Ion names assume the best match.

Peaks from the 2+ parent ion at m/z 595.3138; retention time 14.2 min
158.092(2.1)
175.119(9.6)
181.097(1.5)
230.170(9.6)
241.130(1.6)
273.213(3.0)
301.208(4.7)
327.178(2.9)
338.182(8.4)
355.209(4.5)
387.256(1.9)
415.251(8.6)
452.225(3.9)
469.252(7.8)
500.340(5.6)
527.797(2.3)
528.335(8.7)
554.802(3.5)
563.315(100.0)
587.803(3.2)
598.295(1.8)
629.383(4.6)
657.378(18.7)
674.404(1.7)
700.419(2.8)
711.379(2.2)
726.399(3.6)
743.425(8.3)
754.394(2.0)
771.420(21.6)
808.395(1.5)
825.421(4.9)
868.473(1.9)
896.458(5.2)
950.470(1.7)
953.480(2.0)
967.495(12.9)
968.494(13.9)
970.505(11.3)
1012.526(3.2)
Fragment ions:
158.092 y1-17
175.119 y1
230.170 cleaved tag
273.213 a1
301.208 b1
355.209 y3-64
387.256 a2
415.251 b2
469.252 y4-64
500.340 a3
528.335 b3
563.315 precursor-64^2+
598.295 y5-64
629.383 a4
657.378 b4
711.379 y6-64
743.425 a5
754.394 b5-17
771.420 b5
825.421 y7-64
868.473 b6
Call: [TMT6plex]-ANLENPM[Oxidation]R (secure)
Calculated mass: 1188.6124 Da
Cleavages seen: 7 of 7
Protein match: Ac1164 (Pdhx, Q7TQ85)
Taxon: Rattus norvegicus
Observed mass: 1188.613 Da
Order taken from the database: none

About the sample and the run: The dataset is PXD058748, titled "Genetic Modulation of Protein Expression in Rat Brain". organism=Rattus norvegicus. Sample conditions: material: whole brain. The peptides come from proteins digested with trypsin. Instrument: Orbitrap Fusion (fragmentation by HCD).